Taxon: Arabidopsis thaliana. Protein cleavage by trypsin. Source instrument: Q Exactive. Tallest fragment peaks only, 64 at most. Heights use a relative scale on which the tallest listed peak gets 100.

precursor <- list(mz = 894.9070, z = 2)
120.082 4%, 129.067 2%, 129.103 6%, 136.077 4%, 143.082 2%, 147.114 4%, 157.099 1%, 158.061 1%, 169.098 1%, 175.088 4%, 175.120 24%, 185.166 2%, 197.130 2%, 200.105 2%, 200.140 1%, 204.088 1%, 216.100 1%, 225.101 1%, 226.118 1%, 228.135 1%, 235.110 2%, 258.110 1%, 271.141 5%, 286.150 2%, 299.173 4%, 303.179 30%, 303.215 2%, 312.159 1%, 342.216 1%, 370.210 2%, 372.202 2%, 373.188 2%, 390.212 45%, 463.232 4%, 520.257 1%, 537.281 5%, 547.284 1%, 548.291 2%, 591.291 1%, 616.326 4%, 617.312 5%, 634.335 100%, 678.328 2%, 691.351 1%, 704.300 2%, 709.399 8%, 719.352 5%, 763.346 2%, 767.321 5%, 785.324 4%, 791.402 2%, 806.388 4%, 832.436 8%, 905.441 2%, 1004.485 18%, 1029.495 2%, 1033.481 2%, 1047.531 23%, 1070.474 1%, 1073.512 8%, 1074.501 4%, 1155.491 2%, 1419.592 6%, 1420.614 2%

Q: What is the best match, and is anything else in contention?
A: AAVGAPDHLGDC[+47.9847]PFSQR
How sure: high, 90%

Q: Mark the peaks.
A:
120.082: Imm-F
129.067: int. GA
129.103: int. VG-CO
143.082: b2
157.099: int. VG
169.098: int. AP
175.120: y1
216.100: int. SQ
226.118: int. GAP
228.135: int. AVG
235.110: int. FS
286.150: y2-NH3
299.173: b4
303.179: y2
342.216: a5
370.210: b5
372.202: y3-H2O
373.188: y3-NH3
390.212: y3
463.232: int. PDHL
520.257: y4-NH3
537.281: y4
616.326: y5-H2O
617.312: y5-NH3
634.335: y5
691.351: a8
719.352: b8
767.321: y6-H2O
785.324: y6
832.436: b9
1004.485: b11
1419.592: y12

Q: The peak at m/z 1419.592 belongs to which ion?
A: The identity of the m/z 1419.592 peak is y12: the last 12 residues (PDHLGDCPFSQR), charge 1+.